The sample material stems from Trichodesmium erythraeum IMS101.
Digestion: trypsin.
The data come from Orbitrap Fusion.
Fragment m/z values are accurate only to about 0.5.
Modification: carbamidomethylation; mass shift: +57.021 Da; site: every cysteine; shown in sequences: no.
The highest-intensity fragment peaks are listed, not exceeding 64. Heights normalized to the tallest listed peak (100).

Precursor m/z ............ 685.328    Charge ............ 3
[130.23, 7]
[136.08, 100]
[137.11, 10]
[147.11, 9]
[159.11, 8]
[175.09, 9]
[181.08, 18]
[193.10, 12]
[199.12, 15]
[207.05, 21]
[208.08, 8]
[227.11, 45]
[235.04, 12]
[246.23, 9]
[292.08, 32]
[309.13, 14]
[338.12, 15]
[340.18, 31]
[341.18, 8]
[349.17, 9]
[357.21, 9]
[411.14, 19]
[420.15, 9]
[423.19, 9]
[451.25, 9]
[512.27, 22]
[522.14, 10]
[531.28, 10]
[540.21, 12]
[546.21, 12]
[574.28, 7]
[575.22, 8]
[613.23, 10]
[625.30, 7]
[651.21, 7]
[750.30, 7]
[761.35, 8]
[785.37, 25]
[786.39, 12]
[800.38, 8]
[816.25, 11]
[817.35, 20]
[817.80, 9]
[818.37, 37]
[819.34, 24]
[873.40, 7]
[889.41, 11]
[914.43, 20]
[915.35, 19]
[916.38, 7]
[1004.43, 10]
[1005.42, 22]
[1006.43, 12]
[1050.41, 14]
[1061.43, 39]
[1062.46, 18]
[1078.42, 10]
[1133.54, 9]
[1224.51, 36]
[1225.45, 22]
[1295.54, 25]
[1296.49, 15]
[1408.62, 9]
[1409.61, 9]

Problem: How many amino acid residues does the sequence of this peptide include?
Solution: Peptide length = 17 residues.

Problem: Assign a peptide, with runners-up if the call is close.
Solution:
1) AGYQPELAYFECLHEVK (prob. 99%)

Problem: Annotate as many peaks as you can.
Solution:
136.08 → imm. Y
1061.43 → y(8)
818.37 → y(13)++
1224.51 → y(9)
292.08 → b(3)
785.37 → y(6)
1295.54 → y(10)
1225.45 → y(9) iso1
512.27 → y(4)
914.43 → y(7)
1062.46 → y(8) iso1
1296.49 → y(10) iso1
786.39 → y(6) iso1
613.23 → y(9)++
531.28 → y(8)++
1408.62 → y(11)
1409.61 → y(11) iso1
147.11 → y(1)
357.21 → y(3)-H2O
246.23 → y(2)
420.15 → b(4)
761.35 → y(12)-NH3++
625.30 → y(5)

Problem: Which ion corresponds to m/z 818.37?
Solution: The peak at m/z 818.37 is y(13)++: the last 13 residues (PELAYFECLHEVK), charge 2+.

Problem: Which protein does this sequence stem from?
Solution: Ketol-acid reductoisomerase (NADP(+)) (ilvC, Q10WP7), residues 217 to 233.

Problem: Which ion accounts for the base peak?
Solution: Ion: imm. Y. m/z: 136.08. Corresponds to the immonium ion of tyrosine.